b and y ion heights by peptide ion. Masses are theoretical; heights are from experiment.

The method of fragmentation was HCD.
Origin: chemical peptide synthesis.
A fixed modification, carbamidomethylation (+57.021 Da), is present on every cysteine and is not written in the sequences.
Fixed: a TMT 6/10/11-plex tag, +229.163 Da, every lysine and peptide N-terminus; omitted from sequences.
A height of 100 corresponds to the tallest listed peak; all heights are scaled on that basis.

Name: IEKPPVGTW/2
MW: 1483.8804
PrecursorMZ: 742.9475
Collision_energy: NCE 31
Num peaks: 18
205.097 6 y1
306.145 4 y2
343.254 20 b1
463.807 17 b4++
472.297 24 b2
512.334 3 b5++
559.287 6 y5
561.868 100 b6++
590.379 46 b7++
640.903 61 b8++
656.340 94 y6
829.555 39 b3
926.608 1 b4
1013.598 14 y7
1122.729 3 b6
1142.641 17 y8
1179.750 3 b7
1280.798 1 b8

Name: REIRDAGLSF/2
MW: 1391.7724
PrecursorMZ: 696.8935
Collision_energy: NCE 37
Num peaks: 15
166.086 45 y1
253.118 41 y2
386.271 30 b1
450.267 100 b5++
485.785 12 b6++
504.261 5 y9++
514.296 21 b7++
515.314 19 b2
570.838 24 b8++
614.354 52 b9++
628.398 10 b3
765.389 7 y7
784.499 6 b4
878.473 49 y8
1007.516 47 y9

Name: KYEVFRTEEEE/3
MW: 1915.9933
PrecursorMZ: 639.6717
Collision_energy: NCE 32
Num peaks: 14
148.060 64 y1
294.218 61 b1++
375.749 21 b2++
440.271 100 b3++
489.805 62 b4++
563.339 48 b5++
587.428 14 b1
756.435 14 b8++
820.956 24 b9++
885.477 25 b10++
939.405 18 y7
1038.474 39 y8
1167.516 18 y9
1330.580 26 y10

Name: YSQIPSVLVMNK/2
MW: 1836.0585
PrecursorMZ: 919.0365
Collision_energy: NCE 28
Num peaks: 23
376.276 10 y1
393.234 18 b1
480.266 8 b2
490.319 13 y2
558.836 1 y8++
608.324 40 b3
615.378 2 y9++
621.359 19 y3
720.428 14 y4
721.408 100 b4
818.461 2 b5
833.512 15 y5
932.580 3 y6
1004.561 8 b7
1019.612 4 y7
1116.665 88 y8
1117.646 36 b8
1216.714 8 b9
1229.749 10 y9
1347.754 4 b10
1357.807 3 y10
1444.839 9 y11
1461.797 2 b11

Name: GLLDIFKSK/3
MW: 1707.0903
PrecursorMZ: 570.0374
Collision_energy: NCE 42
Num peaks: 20
287.192 27 b1
376.276 31 y1
400.276 36 b2
410.786 6 y3++
463.308 42 y2
484.321 13 y4++
513.360 17 b3
540.863 55 y5++
598.376 13 y6++
623.402 8 b7++
628.387 100 b4
654.918 11 y7++
666.918 5 b8++
711.460 6 y8++
741.471 19 b5
820.566 8 y3
888.539 10 b6
967.634 8 y4
1080.718 2 y5
1195.745 7 y6

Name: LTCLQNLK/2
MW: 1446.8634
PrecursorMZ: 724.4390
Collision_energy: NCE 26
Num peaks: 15
343.254 87 b1
376.276 73 y1
444.302 36 b2
489.360 29 y2
553.315 4 y7++
603.403 50 y3
604.333 30 b3
717.417 33 b4
731.461 43 y4
844.545 27 y5
845.475 41 b5
959.518 39 b6
1004.576 40 y6
1072.602 47 b7
1105.624 100 y7

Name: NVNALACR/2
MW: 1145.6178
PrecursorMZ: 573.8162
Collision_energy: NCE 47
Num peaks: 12
175.119 100 y1
335.150 8 y2
344.213 35 b1
406.187 6 y3
443.282 14 b2
557.324 53 b3
590.308 7 y5
628.362 56 b4
704.351 10 y6
741.446 13 b5
803.419 9 y7
812.483 4 b6

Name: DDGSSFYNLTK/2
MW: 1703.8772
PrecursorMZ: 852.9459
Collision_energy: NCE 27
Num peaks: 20
345.197 31 b1
376.276 54 y1
460.224 100 b2
477.323 42 y2
517.246 8 b3
590.407 18 y3
604.278 15 b4
691.310 14 b5
704.450 22 y4
838.378 19 b6
867.514 19 y5
1001.441 11 b7
1014.582 8 y6
1101.614 6 y7
1115.484 11 b8
1188.646 2 y8
1228.568 11 b9
1245.668 22 y9
1329.616 5 b10
1360.695 5 y10

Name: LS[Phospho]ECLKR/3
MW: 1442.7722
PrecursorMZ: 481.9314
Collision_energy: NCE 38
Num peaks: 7
175.119 93 y1
266.692 9 y2++
323.234 15 y3++
343.254 25 b1
403.249 100 y4++
467.771 39 y5++
635.338 3 b6++

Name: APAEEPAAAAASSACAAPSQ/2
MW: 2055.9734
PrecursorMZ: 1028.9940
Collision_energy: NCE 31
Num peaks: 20
147.076 23 y1
234.108 28 y2
301.207 8 b1
331.161 100 y3
402.198 17 y4
469.297 3 b3
598.340 7 b4
727.382 24 b5
824.435 1 b6
895.472 7 b7
966.509 12 b8
1037.547 14 b9
1108.584 13 b10
1179.621 11 b11
1266.653 5 b12
1353.685 3 b13
1424.722 3 b14
1584.753 4 b15
1655.790 5 b16
1726.827 9 b17